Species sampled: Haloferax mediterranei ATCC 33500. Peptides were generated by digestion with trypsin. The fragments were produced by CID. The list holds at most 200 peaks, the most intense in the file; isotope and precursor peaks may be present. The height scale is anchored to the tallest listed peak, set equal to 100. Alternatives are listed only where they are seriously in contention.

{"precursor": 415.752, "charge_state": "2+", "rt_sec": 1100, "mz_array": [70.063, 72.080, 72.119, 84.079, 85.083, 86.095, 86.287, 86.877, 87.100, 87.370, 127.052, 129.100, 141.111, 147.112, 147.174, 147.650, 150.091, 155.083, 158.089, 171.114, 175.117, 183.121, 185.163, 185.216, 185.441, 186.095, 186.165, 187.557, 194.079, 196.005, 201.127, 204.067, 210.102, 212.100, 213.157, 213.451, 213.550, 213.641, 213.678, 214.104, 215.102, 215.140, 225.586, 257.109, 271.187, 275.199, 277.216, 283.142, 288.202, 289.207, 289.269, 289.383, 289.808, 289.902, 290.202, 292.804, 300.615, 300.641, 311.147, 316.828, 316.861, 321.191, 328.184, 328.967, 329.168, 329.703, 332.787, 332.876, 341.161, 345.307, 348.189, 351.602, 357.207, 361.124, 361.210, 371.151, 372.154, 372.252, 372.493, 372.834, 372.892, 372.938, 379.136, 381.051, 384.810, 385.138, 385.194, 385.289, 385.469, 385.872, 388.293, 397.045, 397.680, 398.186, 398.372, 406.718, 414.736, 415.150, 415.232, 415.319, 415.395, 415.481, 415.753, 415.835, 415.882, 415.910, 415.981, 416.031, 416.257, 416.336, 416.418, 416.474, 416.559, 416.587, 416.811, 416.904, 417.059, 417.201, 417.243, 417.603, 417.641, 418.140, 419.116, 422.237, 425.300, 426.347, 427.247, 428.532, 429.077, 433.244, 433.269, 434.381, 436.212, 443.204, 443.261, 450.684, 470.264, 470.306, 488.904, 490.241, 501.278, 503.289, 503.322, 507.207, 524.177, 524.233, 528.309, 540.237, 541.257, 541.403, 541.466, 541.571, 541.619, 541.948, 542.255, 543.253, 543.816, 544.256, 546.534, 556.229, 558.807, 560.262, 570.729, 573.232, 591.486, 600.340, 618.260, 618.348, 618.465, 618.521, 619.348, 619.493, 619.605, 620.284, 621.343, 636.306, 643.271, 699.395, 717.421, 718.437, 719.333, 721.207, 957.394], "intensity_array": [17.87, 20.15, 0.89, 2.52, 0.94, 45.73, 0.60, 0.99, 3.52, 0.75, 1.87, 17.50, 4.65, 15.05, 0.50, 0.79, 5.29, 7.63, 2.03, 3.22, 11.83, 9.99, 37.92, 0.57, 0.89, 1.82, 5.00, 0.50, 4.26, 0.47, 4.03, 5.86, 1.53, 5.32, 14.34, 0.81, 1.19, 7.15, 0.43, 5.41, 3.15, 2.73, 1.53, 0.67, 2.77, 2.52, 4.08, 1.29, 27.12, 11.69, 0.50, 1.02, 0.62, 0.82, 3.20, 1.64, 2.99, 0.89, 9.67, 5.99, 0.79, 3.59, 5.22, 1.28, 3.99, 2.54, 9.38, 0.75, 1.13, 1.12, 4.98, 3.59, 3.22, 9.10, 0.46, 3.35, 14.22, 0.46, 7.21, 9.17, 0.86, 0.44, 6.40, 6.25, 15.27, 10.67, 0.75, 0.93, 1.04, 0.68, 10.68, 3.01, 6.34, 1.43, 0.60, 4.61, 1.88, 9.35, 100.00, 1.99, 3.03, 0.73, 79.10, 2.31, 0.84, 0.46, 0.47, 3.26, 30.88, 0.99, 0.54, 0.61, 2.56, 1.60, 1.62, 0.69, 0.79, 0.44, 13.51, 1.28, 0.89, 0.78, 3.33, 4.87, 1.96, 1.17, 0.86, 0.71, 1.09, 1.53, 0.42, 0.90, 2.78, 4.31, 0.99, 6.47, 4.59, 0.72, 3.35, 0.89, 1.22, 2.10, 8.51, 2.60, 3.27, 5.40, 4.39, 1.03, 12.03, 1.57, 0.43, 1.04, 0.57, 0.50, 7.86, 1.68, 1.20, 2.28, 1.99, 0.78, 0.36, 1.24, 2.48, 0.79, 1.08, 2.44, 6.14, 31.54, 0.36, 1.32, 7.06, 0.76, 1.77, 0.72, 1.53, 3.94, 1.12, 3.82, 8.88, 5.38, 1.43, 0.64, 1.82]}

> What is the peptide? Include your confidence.
1) LVDDLKK: 95%

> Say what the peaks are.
{"72.080": "imm(V)", "86.095": "imm(L/I)", "147.112": "y1", "185.163": "a2", "213.157": "b2", "328.184": "b3", "388.293": "y3", "415.753": "prec++", "503.322": "y4", "600.340": "y5-H2O", "618.348": "y5", "619.348": "y5 isotope", "699.395": "y6-H2O", "717.421": "y6"}

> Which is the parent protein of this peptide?
Electron transfer flavoprotein (fixC, I3R4M1), residues 243 to 249.

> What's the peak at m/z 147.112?
At m/z 147.112: y1, corresponding to the last residue (K), charge 1+.

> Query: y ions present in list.
y1, y3, y4, y5 and y6.